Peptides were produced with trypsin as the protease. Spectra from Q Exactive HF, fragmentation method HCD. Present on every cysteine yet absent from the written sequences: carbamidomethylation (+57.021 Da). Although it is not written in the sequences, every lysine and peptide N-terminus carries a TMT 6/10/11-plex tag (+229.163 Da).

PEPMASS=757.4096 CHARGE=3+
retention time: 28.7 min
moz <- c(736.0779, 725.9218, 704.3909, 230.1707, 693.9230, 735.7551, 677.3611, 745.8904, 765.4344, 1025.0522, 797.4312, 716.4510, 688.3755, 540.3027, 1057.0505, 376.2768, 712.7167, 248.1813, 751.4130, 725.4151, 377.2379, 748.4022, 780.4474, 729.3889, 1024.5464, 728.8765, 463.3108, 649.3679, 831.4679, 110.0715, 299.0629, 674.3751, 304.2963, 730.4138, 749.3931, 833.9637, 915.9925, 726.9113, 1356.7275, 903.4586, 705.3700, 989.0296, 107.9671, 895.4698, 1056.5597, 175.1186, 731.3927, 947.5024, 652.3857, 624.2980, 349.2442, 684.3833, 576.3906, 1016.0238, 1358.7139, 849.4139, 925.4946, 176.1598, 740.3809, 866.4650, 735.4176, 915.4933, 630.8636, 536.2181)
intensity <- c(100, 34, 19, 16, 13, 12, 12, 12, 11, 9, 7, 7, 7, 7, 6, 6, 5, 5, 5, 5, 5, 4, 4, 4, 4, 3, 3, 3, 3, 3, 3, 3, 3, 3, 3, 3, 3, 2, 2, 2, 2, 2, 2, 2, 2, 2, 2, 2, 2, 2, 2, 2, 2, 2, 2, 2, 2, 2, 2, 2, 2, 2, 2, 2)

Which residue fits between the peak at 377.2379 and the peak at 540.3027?
Here the gap is 163.0648, a match for tyrosine (Y) with its residue mass of 163.0633.

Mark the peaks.
* 376.28 = y1 +K
* 463.31 = y2 +S
* 576.39 = y3 +L
* 780.45 = y5 +GM(ox)
* 895.47 = y6 +D
* 684.38 = y8^2 +KD
* 797.43 = y10^2 +PE
* 947.50 = y12^2 +YH
* 377.24 = b1 +F
* 540.30 = b2 +Y
* 677.36 = b3 +H
* 903.46 = b5 +PE
* 630.86 = b6^2 +K
* 688.38 = b7^2 +D
* 745.89 = b8^2 +D
* 716.45 = y5-CH4SO
* 652.39 = y8-CH4SO^2
* 765.43 = y10-CH4SO^2
* 915.49 = y12-CH4SO^2
* 1358.71 = b7-NH3
* 349.24 = a1
* 649.37 = a3
* 736.08 = precursor-CH4SO^3
* 751.41 = precursor-H2O^3
* 110.07 = imm(H)
* 230.17 = whole tag
* 915.99 = y12-CH4SO^2 M+1

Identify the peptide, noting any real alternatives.
1) FYHPEKDDGM(ox)LSK	very strong

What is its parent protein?
Complement C3 (C3, P01026), residues 1492 to 1504.

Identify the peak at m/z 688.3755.
At m/z 688.3755 the ion is b7^2, which denotes the first 7 residues (FYHPEKD), charge 2+.